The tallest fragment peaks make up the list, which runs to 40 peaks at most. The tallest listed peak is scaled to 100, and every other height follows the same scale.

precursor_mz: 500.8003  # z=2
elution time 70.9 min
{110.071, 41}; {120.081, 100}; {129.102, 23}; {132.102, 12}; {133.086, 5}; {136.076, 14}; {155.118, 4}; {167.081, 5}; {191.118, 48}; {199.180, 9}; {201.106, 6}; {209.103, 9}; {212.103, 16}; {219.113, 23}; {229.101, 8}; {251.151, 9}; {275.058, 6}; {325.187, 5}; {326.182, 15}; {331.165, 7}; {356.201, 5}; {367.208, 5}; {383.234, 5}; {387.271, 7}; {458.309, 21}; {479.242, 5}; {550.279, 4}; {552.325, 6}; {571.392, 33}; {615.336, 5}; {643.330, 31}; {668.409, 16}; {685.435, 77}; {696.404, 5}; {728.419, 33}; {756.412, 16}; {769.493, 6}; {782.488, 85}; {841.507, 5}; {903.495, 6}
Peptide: AFPNLARVL
Confidence: near certain
Also possible: n/a
Modifications: none
Theoretical neutral mass: 999.5866 Da
Precursor mass error: -0.5 ppm
Intensity explained: 61%
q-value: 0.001
Source protein: Immediate early response gene 2 protein (IER2, Q9BTL4)
Species: Homo sapiens
Residues the ladder does not order: A1-F2, R7-V8
Fragment annotation: 120.081 imm. F; 782.488 y7; 685.435 y6; 191.118 a2; 571.392 y5; 219.113 b2; 458.309 y4; 668.409 y6-NH3; 212.103 int PN; 132.102 y1; 387.271 y3; 552.325 int PNLAR; 325.187 int PNL; 383.234 y7-NH3^2+

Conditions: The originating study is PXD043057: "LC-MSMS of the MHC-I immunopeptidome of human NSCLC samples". Species sampled: Homo sapiens. Sample details: material: lung tumor tissue; clinical group: non-small cell lung carcinoma; extract: MHC class I immunoprecipitation (W6/32), eluted peptides. There was no protease digestion in this experiment. Instrument used: orbitrap.